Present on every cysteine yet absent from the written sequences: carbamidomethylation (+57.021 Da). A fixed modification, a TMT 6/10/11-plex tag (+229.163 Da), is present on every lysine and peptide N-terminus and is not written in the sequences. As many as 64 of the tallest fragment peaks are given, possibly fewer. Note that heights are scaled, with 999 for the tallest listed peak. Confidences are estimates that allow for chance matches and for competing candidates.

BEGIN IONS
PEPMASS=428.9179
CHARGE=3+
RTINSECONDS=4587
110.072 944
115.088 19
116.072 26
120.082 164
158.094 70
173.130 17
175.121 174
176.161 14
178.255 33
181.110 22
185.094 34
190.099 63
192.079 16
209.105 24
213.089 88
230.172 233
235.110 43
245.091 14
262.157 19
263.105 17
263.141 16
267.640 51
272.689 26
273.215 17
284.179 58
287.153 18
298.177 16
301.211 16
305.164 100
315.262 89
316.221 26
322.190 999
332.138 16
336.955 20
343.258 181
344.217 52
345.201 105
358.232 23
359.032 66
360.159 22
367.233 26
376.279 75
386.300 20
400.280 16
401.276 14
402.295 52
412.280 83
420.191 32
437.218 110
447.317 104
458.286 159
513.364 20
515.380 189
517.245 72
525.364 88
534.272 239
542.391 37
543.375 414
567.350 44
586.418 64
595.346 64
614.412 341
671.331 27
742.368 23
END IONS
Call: ISIAHPDFR (medium) or ISLAHPDFR (very low)
The sequence fits with Ile and with Leu.
Ions assigned (best match): 175.121 is y(1) +R; 322.190 is y(2) +F; 437.218 is y(3) +D; 534.272 is y(4) +P; 267.640 is y(4)^2+; 671.331 is y(5) +H; 742.368 is y(6) +A; 343.258 is b(1) +I; 543.375 is b(3) +SI; 614.412 is b(4) +A; 158.094 is y(1)-NH3; 305.164 is y(2)-NH3; 420.191 is y(3)-NH3; 517.245 is y(4)-NH3; 412.280 is b(2)-H2O; 525.364 is b(3)-H2O; 367.233 is b(5)-H2O^2+; 315.262 is a(1); 402.295 is a(2); 515.380 is a(3); 586.418 is a(4); 181.110 is AH-CO internal; 185.094 is PD-CO internal; 209.105 is AH internal; 213.089 is PD internal; 235.110 is DF-CO internal; 263.105 is DF internal; 360.159 is PDF internal; 110.072 is immonium H; 120.082 is immonium F; 230.172 is whole tag

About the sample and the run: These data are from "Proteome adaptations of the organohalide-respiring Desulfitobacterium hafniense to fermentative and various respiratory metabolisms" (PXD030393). Sample source (organism): Desulfitobacterium hafniense DCB-2. The digestion used trypsin. Instrument: Orbitrap Fusion Lumos (fragmentation by HCD).